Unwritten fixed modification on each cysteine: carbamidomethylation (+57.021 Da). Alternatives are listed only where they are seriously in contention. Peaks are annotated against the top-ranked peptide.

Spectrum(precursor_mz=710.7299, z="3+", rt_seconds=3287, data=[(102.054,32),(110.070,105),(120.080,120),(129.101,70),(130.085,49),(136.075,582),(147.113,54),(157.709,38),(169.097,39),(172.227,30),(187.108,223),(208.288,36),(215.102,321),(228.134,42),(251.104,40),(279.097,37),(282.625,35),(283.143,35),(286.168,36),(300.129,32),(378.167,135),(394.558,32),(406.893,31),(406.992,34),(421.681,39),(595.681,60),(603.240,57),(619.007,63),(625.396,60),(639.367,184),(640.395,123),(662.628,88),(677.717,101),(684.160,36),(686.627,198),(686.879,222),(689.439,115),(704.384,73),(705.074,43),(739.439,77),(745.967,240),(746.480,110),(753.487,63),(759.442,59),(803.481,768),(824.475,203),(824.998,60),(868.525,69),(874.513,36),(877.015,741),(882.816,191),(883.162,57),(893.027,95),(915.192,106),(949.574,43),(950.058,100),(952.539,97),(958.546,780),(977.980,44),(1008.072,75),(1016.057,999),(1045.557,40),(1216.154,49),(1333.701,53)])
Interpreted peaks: 110.07 [Imm-H], 120.08 [Imm-F], 129.10 [y1-H2O], 130.09 [y1-NH3], 136.08 [Imm-Y], 147.11 [y1], 187.11 [a2], 215.10 [b2], 228.13 [LGG internal], 251.10 [DY-CO internal], 279.10 [DY internal], 378.17 [b3], 625.40 [y11(2+)], 639.37 [y16(3+)], 640.40 [y5], 745.97 [y13(2+)], 803.48 [y14(2+)], 877.02 [y15(2+)], 958.55 [y16(2+)], 1016.06 [y17(2+)]
Peptide: VDYFDLQRLGGLLSHLRK [99%]
Chemical formula: C97H156N28O26
Theoretical neutral mass: 2129.1746 Da
Error: -3.1 ppm
Protein match: E3 ubiquitin-protein ligase RNF123 (RNF123, Q5XPI4)
Position in protein: 597-614
Species: Homo sapiens
Precursor neutral mass: 2129.168 Da
Order not fixed by the main ion series: L6-Q7, R8-L13, S14-R17

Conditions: The sample derives from Homo sapiens. The proteins underwent trypsin digestion. The peptide ions were fragmented by HCD.